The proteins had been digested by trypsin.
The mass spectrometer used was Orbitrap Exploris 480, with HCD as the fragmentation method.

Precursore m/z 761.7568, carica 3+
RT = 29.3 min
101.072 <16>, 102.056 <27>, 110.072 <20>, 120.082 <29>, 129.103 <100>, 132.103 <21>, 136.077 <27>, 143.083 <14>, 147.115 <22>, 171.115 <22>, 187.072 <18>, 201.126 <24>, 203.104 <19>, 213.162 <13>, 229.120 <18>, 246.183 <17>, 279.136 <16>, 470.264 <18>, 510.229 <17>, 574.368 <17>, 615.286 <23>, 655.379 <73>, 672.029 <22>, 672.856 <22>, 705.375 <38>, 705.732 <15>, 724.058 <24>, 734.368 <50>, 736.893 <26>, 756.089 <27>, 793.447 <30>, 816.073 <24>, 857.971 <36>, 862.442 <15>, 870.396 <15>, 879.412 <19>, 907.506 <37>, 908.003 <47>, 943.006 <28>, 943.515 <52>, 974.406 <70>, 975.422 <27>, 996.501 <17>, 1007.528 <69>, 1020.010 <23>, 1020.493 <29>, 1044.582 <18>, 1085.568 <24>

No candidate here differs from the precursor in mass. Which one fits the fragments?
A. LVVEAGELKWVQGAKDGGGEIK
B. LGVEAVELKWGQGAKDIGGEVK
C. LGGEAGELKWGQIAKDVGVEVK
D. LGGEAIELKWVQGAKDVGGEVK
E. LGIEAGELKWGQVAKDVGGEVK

B (LGVEAVELKWGQGAKDIGGEVK).

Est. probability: 99%
Fragment matches: 101.072 immonium Q | 102.056 immonium E | 129.103 y1-H2O | 147.115 y1 | 171.115 b2 | 246.183 y2 | 470.264 b5 | 672.029 y19+++ | 672.856 y13++ | 724.058 y21+++ | 736.893 y14++ | 756.089 parent-NH3+++ | 793.447 y15++ | 857.971 y16++ | 907.506 y17++ | 908.003 y17++ iso1 | 943.006 y18++ | 943.515 y18++ iso1 | 1007.528 y19++ | 1085.568 y21++